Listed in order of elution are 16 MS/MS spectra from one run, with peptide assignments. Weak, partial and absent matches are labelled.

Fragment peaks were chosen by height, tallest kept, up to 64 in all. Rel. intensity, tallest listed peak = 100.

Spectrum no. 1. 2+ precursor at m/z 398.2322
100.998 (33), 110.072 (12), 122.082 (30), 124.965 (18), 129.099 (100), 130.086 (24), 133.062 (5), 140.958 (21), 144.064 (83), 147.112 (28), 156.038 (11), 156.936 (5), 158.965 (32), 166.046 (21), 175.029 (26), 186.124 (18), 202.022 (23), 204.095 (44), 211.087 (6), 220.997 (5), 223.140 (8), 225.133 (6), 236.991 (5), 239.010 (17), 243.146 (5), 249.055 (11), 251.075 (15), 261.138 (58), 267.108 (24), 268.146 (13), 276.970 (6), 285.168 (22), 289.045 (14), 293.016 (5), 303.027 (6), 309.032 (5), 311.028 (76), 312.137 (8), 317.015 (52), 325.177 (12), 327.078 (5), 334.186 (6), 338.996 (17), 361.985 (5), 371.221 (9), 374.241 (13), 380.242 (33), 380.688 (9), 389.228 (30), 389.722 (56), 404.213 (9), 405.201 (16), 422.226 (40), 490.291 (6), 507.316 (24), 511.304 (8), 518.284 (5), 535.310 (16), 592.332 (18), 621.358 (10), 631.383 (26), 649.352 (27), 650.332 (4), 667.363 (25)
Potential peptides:
#1 QRHIGGK [almost certain]
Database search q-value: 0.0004
Neutral mass: 794.450 Da
Residues whose order the peaks leave open: Q1-R2
Peak assignments:
- p-NH3 2+, 389.72
- b3, 422.23
- p-H2O 2+, 389.23
- y1, 147.11
- b6, 649.35
- a4, 507.32
- y1-NH3, 130.09
- b2, 285.17
- y2-H2O, 186.12
- b5, 592.33
- b4, 535.31
- b3-NH3, 405.20
- y4, 374.24
- b6 2+, 325.18
- imm(H), 110.07
- a6, 621.36
- b3-H2O, 404.21
- y5, 511.30
- b4-NH3, 518.28
- y3-H2O, 243.15

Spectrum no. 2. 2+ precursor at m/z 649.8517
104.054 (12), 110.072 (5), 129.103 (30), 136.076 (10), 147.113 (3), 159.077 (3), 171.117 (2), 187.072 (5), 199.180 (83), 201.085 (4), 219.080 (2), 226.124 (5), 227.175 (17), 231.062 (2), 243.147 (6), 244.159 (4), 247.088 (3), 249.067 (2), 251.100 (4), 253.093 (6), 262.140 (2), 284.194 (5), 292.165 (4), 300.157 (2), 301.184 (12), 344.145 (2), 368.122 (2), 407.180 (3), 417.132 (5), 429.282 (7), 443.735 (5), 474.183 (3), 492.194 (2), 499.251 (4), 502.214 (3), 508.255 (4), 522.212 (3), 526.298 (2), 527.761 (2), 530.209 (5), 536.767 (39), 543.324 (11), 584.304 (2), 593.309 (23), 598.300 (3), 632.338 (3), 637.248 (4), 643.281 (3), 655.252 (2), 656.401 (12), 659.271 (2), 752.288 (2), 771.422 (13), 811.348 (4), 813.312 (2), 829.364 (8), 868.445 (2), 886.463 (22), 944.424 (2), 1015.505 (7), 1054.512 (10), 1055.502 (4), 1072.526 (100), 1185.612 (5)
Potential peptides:
#1 LIGEDDINKGPK [almost certain]
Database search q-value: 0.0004
Neutral mass: 1297.689 Da
Residues whose order the peaks leave open: G10-P11
Peak assignments:
- y10, 1072.53
- a2, 199.18
- y10 2+, 536.77
- y1-H2O, 129.10
- y11 2+, 593.31
- y8, 886.46
- b2, 227.18
- y3, 301.18
- y6, 656.40
- y5, 543.32
- y10-H2O, 1054.51
- y4, 429.28
- y9, 1015.51
- internal-NK, 243.15
- internal-GE, 187.07
- y11, 1185.61
- y8 2+, 443.74
- b3, 284.19
- y9-H2O 2+, 499.25
- y9 2+, 508.26
- y10-NH3, 1055.50
- internal-GE-CO, 159.08
- y1, 147.11
- internal-DD, 231.06
- internal-DDI, 344.15
- y10-H2O 2+, 527.76
- y8-H2O, 868.45
- internal-IGE, 300.16
- y5-NH3, 526.30
- y11-H2O 2+, 584.30

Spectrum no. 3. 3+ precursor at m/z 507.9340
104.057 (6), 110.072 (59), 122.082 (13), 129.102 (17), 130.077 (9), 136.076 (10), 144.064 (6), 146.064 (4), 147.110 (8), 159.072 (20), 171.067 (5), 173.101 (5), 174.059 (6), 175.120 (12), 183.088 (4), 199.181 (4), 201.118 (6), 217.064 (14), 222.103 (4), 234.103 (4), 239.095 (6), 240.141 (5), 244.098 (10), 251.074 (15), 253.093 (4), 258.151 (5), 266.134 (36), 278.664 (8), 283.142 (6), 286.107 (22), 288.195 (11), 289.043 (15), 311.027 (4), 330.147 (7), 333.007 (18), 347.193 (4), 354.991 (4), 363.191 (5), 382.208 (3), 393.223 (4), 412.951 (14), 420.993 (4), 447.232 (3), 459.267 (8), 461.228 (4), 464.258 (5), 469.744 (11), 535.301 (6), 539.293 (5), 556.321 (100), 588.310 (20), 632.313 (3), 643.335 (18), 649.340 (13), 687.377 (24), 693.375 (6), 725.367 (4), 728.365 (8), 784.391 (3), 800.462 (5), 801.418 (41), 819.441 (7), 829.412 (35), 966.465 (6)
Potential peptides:
#1 RVGCIGGWHPANVR [highly likely]
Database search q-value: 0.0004
Neutral mass: 1520.780 Da
Residues whose order the peaks leave open: R1-G7, A11-V13
Peak assignments:
- y5, 556.32
- imm(H), 110.07
- a8, 801.42
- b8, 829.41
- b7, 643.34
- y1, 175.12
- y5 2+, 278.66
- y4, 459.27
- y6, 693.38
- internal-PAN, 283.14
- b9, 966.47
- y5-NH3, 539.29
- y6 2+, 347.19
- internal-PANV, 382.21

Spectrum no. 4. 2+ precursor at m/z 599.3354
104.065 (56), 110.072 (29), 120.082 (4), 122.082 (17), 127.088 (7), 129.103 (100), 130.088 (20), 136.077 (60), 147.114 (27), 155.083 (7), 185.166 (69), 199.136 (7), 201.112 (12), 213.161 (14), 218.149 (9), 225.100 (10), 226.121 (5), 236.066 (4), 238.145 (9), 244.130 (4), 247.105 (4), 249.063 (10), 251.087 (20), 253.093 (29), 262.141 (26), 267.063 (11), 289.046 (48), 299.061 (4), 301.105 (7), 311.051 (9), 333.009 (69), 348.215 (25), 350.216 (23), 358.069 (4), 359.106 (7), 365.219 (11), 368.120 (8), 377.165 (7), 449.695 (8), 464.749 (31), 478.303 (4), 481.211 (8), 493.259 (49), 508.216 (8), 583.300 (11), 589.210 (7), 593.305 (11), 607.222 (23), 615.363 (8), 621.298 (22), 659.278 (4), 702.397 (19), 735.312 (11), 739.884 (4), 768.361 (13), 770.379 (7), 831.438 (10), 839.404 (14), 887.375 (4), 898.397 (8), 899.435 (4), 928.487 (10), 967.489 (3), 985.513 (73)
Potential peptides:
#1 VIGPESHIFAK [almost certain]
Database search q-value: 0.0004
Neutral mass: 1196.656 Da
Residues whose order the peaks leave open: V1-I2
Peak assignments:
- y1-H2O, 129.10
- y9, 985.51
- a2, 185.17
- y9 2+, 493.26
- y8 2+, 464.75
- imm(H), 110.07
- y1, 147.11
- y1-NH3, 130.09
- y6, 702.40
- b2, 213.16
- y3, 365.22
- y8, 928.49
- y7, 831.44
- y2, 218.15
- y5, 615.36
- y4, 478.30
- imm(F), 120.08

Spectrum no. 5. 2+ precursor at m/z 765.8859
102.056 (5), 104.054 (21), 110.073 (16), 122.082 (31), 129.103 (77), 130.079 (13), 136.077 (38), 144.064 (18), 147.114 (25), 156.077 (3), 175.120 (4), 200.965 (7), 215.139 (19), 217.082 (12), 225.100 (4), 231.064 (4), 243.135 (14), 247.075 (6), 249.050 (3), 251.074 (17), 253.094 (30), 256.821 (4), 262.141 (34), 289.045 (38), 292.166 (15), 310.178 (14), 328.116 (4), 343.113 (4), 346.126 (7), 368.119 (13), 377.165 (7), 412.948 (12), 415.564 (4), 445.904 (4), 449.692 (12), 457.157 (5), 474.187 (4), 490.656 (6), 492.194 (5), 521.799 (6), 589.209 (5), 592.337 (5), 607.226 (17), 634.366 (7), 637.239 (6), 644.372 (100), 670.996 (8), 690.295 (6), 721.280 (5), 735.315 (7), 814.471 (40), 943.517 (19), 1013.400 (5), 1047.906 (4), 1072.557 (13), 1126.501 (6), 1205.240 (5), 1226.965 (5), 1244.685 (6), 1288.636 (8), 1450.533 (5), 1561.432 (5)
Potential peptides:
#1 LESEEEGIPSTAIR [highly likely]
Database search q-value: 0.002
Neutral mass: 1529.757 Da
Residues whose order the peaks leave open: L1-E2, S3-E4, G7-I8, P9-I13
Peak assignments:
- y6, 644.37
- y8, 814.47
- y9, 943.52
- a2, 215.14
- b2, 243.14
- y10, 1072.56
- y12, 1288.64
- internal-ESE, 346.13
- imm(E), 102.06
- internal-ESE-H2O, 328.12
- y1, 175.12

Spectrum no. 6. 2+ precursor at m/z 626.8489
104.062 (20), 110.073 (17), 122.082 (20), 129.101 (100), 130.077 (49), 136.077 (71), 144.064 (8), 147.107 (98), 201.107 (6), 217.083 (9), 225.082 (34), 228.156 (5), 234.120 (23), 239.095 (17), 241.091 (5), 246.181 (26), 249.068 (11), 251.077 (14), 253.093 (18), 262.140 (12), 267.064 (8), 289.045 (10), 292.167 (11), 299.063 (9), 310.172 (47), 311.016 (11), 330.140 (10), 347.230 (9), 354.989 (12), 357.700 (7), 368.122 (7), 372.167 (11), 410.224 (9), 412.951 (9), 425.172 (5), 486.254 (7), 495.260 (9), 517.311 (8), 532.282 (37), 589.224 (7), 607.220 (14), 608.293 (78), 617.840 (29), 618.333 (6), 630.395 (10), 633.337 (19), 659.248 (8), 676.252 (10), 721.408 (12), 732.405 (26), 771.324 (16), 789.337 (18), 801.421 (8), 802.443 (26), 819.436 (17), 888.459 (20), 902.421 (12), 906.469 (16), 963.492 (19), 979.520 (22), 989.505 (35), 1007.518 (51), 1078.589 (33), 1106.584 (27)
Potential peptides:
#1 RLFDTVSSTVK [almost certain]
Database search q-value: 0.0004
Neutral mass: 1251.683 Da
Residues whose order the peaks leave open: R1-D4
Peak assignments:
- y1-H2O, 129.10
- b9, 1007.52
- b4, 532.28
- b9-H2O, 989.51
- y10-H2O, 1078.59
- p-H2O 2+, 617.84
- b10, 1106.58
- y2, 246.18
- b6, 732.41
- a9, 979.52
- b8-H2O, 888.46
- b5, 633.34
- b7, 819.44
- b8, 906.47
- y7, 721.41
- b7 2+, 410.22
- y3, 347.23
- b9-H2O 2+, 495.26
- b7-H2O, 801.42
- b6-H2O 2+, 357.70
- p-NH3 2+, 618.33

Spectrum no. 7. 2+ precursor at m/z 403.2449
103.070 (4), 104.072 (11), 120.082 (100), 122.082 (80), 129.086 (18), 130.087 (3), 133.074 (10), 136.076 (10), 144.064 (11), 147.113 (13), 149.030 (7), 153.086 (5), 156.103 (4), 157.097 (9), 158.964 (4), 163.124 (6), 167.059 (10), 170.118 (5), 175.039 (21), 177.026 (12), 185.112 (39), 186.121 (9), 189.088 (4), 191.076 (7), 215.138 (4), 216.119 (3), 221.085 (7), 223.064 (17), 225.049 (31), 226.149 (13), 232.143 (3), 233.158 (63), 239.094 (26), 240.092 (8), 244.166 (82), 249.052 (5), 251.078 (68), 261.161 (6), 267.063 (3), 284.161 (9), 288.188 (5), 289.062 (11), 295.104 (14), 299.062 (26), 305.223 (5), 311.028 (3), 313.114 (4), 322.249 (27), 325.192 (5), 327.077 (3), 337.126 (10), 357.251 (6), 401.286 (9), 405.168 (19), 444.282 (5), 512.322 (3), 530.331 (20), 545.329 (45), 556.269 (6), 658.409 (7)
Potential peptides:
#1 FITSLPK [almost certain]
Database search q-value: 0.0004
Neutral mass: 804.475 Da
Residues whose order the peaks leave open: none
Peak assignments:
- imm(F), 120.08
- y2, 244.17
- y5, 545.33
- y1, 147.11
- y6, 658.41
- y3, 357.25
- b2, 261.16
- y4, 444.28
- y1-NH3, 130.09

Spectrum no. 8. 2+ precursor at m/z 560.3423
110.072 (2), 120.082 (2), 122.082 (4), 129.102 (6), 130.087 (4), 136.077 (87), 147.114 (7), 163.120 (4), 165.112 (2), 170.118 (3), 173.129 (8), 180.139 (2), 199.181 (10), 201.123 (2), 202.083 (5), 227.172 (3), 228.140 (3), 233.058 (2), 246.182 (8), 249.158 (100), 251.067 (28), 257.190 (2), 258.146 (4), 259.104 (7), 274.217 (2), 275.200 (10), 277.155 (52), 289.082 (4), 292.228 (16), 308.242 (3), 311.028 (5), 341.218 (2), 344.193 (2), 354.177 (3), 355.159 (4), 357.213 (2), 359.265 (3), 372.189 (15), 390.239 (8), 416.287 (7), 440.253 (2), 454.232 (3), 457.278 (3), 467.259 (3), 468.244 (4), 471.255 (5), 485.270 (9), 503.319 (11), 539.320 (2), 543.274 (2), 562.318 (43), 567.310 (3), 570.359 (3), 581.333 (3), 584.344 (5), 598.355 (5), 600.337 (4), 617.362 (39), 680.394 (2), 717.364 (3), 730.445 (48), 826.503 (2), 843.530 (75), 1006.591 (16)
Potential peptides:
#1 LYLINSGLVK [almost certain]
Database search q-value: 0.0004
Neutral mass: 1118.670 Da
Residues whose order the peaks leave open: none
Peak assignments:
- a2, 249.16
- imm(Y), 136.08
- y8, 843.53
- b2, 277.16
- y7, 730.45
- b5, 617.36
- y9, 1006.59
- internal-INSG, 372.19
- b4, 503.32
- y2, 246.18
- b3, 390.24
- internal-NSG, 259.10
- y1, 147.11
- y4, 416.29
- y1-H2O, 129.10
- internal-NS, 202.08
- internal-SGL, 258.15
- y1-NH3, 130.09
- b5-NH3, 600.34
- y3, 359.27
- internal-LIN, 341.22
- y7-NH3 2+, 357.21
- y8-NH3, 826.50

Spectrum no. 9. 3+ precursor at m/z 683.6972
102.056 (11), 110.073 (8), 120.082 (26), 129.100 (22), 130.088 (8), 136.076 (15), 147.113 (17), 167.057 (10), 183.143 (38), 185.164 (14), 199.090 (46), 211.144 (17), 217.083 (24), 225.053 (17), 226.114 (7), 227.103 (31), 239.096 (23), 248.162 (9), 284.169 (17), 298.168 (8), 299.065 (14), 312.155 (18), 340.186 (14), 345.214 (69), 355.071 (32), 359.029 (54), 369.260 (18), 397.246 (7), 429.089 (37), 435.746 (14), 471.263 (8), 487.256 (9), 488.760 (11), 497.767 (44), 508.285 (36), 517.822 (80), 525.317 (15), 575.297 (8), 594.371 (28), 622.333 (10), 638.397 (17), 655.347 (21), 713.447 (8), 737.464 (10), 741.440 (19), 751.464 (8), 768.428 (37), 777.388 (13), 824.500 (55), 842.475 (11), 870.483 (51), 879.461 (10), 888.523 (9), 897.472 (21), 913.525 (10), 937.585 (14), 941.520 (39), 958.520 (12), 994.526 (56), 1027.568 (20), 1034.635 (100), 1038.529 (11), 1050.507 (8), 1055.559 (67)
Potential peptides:
#1 IVRPQFEANPELFYPTK [almost certain]
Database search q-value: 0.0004
Neutral mass: 2048.070 Da
Residues whose order the peaks leave open: I1-R3, P4-Q5, F13-Y14
Peak assignments:
- y3, 345.21
- b9, 1055.56
- y8, 994.53
- b7, 870.48
- y8 2+, 497.77
- b8, 941.52
- y6, 768.43
- internal-PE, 227.10
- b5, 594.37
- imm(F), 120.08
- y7, 897.47
- y5, 655.35
- a9, 1027.57
- b6, 741.44
- b3, 369.26
- y1, 147.11
- imm(Y), 136.08
- b7 2+, 435.75
- internal-PEL, 340.19
- a2, 185.16
- imm(E), 102.06
- b9-NH3, 1038.53
- y8-H2O 2+, 488.76
- y7-H2O, 879.46
- a8, 913.53
- y2, 248.16
- internal-PELF, 487.26
- y1-NH3, 130.09
- a6, 713.45
- b8 2+, 471.26

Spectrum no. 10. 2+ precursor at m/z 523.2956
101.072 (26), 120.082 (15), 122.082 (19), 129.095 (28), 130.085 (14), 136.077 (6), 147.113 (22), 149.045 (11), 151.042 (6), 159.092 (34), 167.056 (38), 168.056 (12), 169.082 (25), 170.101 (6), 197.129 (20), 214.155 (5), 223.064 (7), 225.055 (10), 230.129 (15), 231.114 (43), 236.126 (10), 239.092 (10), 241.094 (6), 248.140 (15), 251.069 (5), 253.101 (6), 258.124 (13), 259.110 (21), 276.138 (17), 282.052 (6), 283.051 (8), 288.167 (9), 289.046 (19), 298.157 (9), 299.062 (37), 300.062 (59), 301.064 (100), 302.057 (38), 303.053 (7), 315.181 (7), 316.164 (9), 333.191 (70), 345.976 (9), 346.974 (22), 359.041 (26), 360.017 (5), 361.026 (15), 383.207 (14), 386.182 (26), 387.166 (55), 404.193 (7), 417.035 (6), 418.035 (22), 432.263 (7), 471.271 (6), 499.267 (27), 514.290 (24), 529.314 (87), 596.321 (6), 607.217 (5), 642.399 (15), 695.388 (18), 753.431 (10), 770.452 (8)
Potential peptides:
#1 QFQIPVWK [almost certain]
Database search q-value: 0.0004
Neutral mass: 1044.577 Da
Residues whose order the peaks leave open: Q1-F2
Peak assignments:
- y4, 529.31
- y2, 333.19
- b3-NH3, 387.17
- imm(W), 159.09
- b4-H2O, 499.27
- a1, 101.07
- b3-H2O, 386.18
- p-H2O 2+, 514.29
- y1, 147.11
- b2-NH3, 259.11
- internal-PV, 197.13
- b6-H2O, 695.39
- b2, 276.14
- imm(F), 120.08
- y5, 642.40
- a2, 248.14
- internal-PVW, 383.21
- y1-NH3, 130.09
- b2-H2O, 258.12
- y6-NH3, 753.43
- y2-NH3, 316.16
- y6, 770.45
- b3, 404.19
- y2-H2O, 315.18
- y3, 432.26
- b5-H2O, 596.32

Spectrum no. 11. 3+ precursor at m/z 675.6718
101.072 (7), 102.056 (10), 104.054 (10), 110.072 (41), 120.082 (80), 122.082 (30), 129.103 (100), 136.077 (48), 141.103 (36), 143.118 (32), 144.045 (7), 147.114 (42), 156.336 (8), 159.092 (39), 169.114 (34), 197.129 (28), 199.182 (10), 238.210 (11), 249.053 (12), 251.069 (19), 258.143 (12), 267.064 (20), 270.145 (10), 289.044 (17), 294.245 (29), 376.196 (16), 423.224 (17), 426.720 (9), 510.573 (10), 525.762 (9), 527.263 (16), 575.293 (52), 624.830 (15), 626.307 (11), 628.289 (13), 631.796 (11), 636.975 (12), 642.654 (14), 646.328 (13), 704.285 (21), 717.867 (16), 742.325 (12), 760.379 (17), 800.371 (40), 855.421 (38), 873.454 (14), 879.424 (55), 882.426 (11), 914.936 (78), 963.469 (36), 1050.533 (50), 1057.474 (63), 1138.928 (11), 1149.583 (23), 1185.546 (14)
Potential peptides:
#1 VPATASEALKSDLMGMFEK [almost certain]
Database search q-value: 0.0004
Neutral mass: 2023.994 Da
Residues whose order the peaks leave open: T4-L9, S11-D12, M14-M16, F17-E18
Peak assignments:
- y1-H2O, 129.10
- imm(F), 120.08
- y17 2+, 914.94
- y9, 1057.47
- y16 2+, 879.42
- y1, 147.11
- y7, 855.42
- y18 2+, 963.47
- b2, 197.13
- y3, 423.22
- y18 3+, 642.65
- y10, 1185.55
- y6, 742.33
- y2-H2O, 258.14
- imm(E), 102.06
- imm(M), 104.05
- internal-PAT, 270.15

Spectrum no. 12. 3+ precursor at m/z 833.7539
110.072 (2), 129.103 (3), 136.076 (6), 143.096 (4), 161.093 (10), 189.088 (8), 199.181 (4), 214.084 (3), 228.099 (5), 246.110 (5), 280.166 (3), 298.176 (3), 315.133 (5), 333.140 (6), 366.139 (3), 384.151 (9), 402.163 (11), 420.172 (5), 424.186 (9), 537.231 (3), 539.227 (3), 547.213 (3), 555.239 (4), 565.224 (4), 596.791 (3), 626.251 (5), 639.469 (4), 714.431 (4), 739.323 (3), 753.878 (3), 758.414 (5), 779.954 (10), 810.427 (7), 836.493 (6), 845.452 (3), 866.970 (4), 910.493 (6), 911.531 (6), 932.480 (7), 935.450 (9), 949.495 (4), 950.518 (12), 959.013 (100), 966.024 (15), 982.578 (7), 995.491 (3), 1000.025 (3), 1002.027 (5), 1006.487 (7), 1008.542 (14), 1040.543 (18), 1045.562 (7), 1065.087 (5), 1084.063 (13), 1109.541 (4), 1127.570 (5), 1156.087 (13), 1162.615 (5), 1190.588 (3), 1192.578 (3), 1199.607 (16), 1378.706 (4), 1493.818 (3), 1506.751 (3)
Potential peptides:
#1 SSGTSYPDVLKCLKAPILSDSSCK [highly likely]
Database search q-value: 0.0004
Neutral mass: 2498.240 Da
Residues whose order the peaks leave open: S1-T4, D8-I17, S19-D20, S21-K24
Peak assignments:
- y18 2+, 959.01
- y19 2+, 1040.54
- y20 2+, 1084.06
- b5-H2O, 402.16
- internal-TS-CO, 161.09
- y4, 424.19
- internal-TS, 189.09
- y17 2+, 910.49
- imm(Y), 136.08
- b4, 333.14
- internal-SGT-H2O, 228.10
- internal-SGT, 246.11
- y6, 626.25
- b4-H2O, 315.13
- b5, 420.17
- b6-H2O, 565.22
- y7, 739.32
- b3-H2O, 214.08
- y1-H2O, 129.10

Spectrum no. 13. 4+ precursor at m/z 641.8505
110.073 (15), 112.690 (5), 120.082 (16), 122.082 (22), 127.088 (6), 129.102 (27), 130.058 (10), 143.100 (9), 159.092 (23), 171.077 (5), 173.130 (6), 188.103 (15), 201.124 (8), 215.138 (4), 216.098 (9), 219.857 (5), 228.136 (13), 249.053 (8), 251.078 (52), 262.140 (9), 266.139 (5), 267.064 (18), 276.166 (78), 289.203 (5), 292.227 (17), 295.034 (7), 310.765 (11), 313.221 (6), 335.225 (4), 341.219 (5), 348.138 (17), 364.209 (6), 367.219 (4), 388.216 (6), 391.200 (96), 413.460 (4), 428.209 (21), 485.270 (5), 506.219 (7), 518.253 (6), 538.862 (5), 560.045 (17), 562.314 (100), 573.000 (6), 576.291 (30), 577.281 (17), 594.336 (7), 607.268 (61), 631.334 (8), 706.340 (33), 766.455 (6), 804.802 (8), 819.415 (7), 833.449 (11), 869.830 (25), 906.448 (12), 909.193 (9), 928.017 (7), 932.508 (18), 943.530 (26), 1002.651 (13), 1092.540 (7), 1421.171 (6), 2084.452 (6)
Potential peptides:
#1 NTLHKPVVNIDKLWSLVTDDTR [highly likely]
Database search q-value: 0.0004
Neutral mass: 2563.373 Da
Residues whose order the peaks leave open: N1-T2, L3-K5, P6-L13, T21-R22
Peak assignments:
- y3, 391.20
- y2, 276.17
- y5, 607.27
- y6, 706.34
- imm(W), 159.09
- imm(H), 110.07
- a2, 188.10
- y8, 906.45
- b2, 216.10
- y7, 819.42
- y9, 1092.54
- y4, 506.22
- b5, 594.34

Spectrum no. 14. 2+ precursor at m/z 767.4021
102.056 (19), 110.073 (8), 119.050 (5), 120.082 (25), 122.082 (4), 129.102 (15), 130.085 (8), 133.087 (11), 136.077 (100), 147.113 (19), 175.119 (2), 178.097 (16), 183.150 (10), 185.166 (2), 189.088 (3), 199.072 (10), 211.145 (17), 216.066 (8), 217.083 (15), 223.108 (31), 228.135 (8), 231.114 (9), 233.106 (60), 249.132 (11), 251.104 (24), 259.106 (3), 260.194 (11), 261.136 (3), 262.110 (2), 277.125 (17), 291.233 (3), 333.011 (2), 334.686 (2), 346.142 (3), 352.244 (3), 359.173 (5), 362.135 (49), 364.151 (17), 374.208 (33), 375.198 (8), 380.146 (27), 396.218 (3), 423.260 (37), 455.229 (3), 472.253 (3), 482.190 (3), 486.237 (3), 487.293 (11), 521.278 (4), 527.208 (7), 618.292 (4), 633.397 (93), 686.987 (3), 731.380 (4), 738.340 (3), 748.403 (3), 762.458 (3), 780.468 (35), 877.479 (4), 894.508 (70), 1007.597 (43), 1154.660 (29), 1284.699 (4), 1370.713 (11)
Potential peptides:
#1 YSEFINFPIYLK [almost certain]
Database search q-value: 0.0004
Neutral mass: 1532.790 Da
Residues whose order the peaks leave open: P8-I9
Peak assignments:
- imm(Y), 136.08
- y5, 633.40
- y7, 894.51
- b3-H2O, 362.14
- y8, 1007.60
- y3, 423.26
- y6, 780.47
- internal-PIY, 374.21
- a2, 223.11
- y9, 1154.66
- b3, 380.15
- imm(F), 120.08
- b2, 251.10
- imm(E), 102.06
- y1, 147.11
- internal-SEF, 364.15
- internal-PI, 211.15
- y1-H2O, 129.10
- internal-SE, 217.08
- internal-PIYL, 487.29
- y2, 260.19
- y11, 1370.71
- internal-SE-H2O, 199.07
- internal-PI-CO, 183.15
- internal-IN, 228.14
- y1-NH3, 130.09
- b4, 527.21
- internal-NFP, 359.17
- internal-FPIY, 521.28
- y7-NH3, 877.48
- internal-SE-CO, 189.09
- internal-INFP, 472.25
- internal-SEF-H2O, 346.14

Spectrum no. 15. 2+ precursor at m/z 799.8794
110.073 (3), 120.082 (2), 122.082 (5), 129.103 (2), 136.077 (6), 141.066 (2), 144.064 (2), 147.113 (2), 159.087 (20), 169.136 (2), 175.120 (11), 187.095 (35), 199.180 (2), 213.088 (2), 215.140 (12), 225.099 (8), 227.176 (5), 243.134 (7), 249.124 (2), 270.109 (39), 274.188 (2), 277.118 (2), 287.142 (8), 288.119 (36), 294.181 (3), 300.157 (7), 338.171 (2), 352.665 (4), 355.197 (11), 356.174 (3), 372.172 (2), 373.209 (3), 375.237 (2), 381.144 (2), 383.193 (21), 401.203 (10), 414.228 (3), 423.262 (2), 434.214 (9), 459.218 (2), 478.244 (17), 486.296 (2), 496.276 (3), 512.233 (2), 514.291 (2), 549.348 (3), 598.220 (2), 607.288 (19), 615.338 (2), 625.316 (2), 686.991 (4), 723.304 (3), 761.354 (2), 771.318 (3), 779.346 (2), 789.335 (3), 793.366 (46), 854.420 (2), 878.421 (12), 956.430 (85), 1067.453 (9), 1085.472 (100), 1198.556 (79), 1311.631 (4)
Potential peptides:
#1 GETLLEYWECTVR [almost certain]
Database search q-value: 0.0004
Neutral mass: 1597.744 Da
Residues whose order the peaks leave open: G1-T3
Peak assignments:
- y8, 1085.47
- y7, 956.43
- y9, 1198.56
- y6, 793.37
- b3-H2O, 270.11
- b3, 288.12
- b4-H2O, 383.19
- y5, 607.29
- y4, 478.24
- internal-TL, 215.14
- y1, 175.12
- b4, 401.20
- y8-H2O, 1067.45
- internal-LE, 243.13
- imm(Y), 136.08
- internal-LL, 227.18
- y10, 1311.63
- b5-H2O, 496.28
- a4, 373.21
- a5, 486.30
- b5, 514.29
- y3, 375.24
- b6-H2O, 625.32
- y2, 274.19
- internal-LL-CO, 199.18

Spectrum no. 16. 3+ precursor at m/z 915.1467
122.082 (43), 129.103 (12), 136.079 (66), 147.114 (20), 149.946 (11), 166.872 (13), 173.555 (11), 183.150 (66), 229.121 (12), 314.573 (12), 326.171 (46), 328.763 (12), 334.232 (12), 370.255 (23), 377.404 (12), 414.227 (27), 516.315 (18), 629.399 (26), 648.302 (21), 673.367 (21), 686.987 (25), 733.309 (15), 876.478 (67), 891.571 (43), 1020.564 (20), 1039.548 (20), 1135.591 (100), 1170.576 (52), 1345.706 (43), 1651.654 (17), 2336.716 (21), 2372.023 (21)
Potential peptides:
#1 KKDYEVLYMIDPIDEYVIQQLK [about even]
#2 KKDYEVIYMIDPIDEYVIQQLK [about even]
Neutral mass: 2742.418 Da
Peak assignments under the best match:
- y9, 1135.59
- b7, 876.48
- b9, 1170.58
- internal-IDP, 326.17
- y5, 629.40
- y11 2+, 673.37
- y8, 1020.56
- y1, 147.11
- b8, 1039.55
- y4, 516.32
- b2 2+, 129.10

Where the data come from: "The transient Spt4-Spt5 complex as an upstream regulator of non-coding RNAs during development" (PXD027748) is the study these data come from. The sample was sourced from Paramecium tetraurelia. The study examines the role of the Spt4-Spt5 elongation complex in germline non-coding transcription during meiosis in Paramecium tetraurelia. Cells expressing 3xFLAG-tagged Spt4mB or Spt5m, and control cells, were harvested at the start of the sexual cycle, and anti-FLAG pull-downs were analysed by mass spectrometry to identify interacting proteins. The sample: material: whole-cell extract; time: beginning of sexual cycle (meiosis); medium: WGP medium, then starved; extract: anti-FLAG immunoprecipitate. The peptides come from proteins digested with trypsin. Which instrument? Q Exactive.